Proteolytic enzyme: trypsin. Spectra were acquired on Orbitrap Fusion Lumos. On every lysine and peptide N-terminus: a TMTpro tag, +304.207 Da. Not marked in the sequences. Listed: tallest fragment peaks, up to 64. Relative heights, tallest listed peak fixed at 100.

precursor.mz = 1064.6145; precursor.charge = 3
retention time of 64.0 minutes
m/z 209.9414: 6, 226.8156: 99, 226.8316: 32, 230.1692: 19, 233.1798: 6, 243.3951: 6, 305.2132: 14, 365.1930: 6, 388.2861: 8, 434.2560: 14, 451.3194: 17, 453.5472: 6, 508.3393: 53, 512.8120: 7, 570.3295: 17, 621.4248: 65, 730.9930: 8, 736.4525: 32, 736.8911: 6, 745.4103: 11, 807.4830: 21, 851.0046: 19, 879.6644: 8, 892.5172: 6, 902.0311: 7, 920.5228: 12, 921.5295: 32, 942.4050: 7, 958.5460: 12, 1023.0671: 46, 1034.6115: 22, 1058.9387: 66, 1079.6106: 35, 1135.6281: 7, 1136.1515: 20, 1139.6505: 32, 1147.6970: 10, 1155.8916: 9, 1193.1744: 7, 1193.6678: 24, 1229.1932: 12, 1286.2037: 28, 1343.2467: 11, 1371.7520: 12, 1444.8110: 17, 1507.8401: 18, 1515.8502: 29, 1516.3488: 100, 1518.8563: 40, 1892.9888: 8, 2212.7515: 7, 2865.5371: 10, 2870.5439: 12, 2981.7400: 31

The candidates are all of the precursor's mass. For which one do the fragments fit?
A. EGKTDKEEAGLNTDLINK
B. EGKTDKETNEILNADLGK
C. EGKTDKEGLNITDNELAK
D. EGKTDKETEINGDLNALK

Pick B, EGKTDKETNEILNADLGK. Matched b and y ions: 6 for A, 19 for B, 6 for C and 8 for D.

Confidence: very strong, 99%
What each peak is:
* 451.3194 = y1+
* 508.3393 = y2+
* 621.4248 = y3+
* 736.4525 = y4+
* 807.4830 = y5+
* 921.5295 = y6+
* 1034.6115 = y7+
* 1147.6970 = y8+
* 434.2560 = b1+
* 512.8120 = b4++
* 1139.6505 = b5+
* 570.3295 = b5++
* 851.0046 = b7++
* 958.5460 = b9++
* 1023.0671 = b10++
* 1079.6106 = b11++
* 1136.1515 = b12++
* 1193.1744 = b13++
* 1286.2037 = b15++
* 892.5172 = b8-H2O++
* 1058.9387 = p-NH3+++
* 305.2132 = intact tag